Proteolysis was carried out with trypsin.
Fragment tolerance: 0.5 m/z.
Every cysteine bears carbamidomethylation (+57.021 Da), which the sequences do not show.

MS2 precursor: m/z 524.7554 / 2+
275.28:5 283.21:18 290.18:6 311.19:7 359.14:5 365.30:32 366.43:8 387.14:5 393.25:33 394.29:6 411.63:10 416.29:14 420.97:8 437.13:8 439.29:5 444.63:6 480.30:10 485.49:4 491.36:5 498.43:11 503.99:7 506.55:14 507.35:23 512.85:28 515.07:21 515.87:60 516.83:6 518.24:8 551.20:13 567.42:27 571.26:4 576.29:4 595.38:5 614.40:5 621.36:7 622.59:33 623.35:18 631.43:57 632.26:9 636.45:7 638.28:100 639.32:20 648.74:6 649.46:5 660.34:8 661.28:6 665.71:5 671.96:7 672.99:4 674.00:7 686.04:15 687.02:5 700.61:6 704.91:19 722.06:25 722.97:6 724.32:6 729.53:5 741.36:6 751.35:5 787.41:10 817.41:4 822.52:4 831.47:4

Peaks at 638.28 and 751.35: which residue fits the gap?
Observed difference: 113.07. Matching residue: leucine or isoleucine (L/I). Residue mass: 113.08.

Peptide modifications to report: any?
The answer is no.

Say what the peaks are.
y5 = 638.28; parent-H2O(2+) = 515.87; b4-H2O = 393.25; y5 isotope = 639.32; y4 = 551.20; b5 = 498.43; b5-H2O = 480.30; y3 = 437.13; y5-NH3 = 621.36; b4-H2O isotope = 394.29; y2 = 290.18; b7-H2O = 741.36; y6 = 751.35; b6-NH3 = 595.38; y7 = 822.52

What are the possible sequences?
EPAISNFDR [0.99]

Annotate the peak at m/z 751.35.
m/z 751.35 = y6; the last 6 residues (ISNFDR), charge 1+.

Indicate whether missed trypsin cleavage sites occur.
Zero missed sites.

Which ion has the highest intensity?
The peak at m/z 638.28 comes from y5, that is, the last 5 residues (SNFDR), charge 1+.